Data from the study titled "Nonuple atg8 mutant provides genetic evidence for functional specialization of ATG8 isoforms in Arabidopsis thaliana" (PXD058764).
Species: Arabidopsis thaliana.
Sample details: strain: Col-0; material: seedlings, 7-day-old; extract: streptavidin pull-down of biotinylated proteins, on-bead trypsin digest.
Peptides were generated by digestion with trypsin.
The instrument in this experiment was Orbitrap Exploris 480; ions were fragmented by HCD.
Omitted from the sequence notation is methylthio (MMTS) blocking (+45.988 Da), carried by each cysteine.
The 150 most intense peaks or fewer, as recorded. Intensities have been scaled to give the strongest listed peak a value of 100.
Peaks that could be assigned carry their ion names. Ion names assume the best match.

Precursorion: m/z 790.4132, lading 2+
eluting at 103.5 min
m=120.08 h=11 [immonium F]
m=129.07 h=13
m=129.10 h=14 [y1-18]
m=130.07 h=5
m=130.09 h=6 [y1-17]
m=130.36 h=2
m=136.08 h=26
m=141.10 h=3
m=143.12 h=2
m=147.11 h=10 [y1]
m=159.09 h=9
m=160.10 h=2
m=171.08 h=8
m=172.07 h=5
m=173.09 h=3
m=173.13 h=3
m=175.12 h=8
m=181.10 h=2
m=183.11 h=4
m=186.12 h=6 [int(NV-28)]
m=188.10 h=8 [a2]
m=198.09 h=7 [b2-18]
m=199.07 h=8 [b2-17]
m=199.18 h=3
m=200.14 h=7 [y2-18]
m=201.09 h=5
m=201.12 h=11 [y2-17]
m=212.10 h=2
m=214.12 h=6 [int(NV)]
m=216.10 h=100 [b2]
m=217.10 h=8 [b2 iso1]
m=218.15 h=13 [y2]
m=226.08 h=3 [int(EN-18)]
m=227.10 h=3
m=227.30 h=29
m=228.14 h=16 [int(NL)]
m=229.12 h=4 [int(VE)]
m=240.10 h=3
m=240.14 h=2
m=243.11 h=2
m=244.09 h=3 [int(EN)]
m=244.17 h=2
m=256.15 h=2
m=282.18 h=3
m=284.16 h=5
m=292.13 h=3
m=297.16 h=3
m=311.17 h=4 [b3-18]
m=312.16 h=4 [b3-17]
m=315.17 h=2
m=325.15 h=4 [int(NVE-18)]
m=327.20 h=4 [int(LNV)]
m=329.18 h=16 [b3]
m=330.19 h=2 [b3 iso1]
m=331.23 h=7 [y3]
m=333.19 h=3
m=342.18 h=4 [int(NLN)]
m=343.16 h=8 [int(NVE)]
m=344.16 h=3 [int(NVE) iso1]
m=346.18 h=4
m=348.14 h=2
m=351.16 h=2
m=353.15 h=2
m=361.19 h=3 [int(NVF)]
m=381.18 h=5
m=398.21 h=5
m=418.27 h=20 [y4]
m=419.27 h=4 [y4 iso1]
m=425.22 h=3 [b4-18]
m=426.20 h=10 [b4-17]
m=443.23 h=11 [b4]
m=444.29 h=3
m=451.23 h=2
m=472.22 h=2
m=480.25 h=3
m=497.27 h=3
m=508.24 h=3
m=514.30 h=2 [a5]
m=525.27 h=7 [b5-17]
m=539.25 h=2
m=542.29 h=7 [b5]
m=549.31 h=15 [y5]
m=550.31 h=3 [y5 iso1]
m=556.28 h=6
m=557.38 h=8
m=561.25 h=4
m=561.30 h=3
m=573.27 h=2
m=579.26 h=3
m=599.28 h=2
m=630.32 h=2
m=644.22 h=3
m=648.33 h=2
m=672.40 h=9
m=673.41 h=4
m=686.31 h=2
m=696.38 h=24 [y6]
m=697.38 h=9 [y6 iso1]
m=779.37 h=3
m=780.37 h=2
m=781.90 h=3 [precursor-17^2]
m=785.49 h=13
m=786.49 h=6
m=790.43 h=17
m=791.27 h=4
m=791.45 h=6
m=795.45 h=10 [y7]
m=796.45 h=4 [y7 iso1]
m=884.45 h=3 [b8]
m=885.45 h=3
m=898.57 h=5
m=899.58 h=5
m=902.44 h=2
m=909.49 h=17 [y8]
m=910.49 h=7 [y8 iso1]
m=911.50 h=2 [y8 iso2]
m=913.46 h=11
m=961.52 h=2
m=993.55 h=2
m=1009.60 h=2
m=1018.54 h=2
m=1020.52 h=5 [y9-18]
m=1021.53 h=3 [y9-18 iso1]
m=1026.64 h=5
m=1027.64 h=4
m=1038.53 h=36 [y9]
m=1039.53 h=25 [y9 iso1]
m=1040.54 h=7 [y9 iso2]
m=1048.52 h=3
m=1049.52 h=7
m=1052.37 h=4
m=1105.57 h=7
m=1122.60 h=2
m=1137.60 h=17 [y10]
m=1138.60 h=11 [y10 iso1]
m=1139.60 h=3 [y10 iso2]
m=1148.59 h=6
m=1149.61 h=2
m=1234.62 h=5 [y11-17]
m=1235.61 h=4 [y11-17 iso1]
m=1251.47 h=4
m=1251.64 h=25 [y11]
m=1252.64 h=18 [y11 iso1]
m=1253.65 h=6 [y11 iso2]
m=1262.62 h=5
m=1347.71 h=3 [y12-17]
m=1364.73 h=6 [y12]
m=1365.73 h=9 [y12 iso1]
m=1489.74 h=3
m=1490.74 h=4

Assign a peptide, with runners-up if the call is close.
TNLNVENVFMSIAK
Probability correct: 99%

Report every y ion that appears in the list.
y1, y2, y3, y4, y5, y6, y7, y8, y9, y10, y11 and y12.

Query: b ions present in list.
b2, b3, b4, b5 and b8.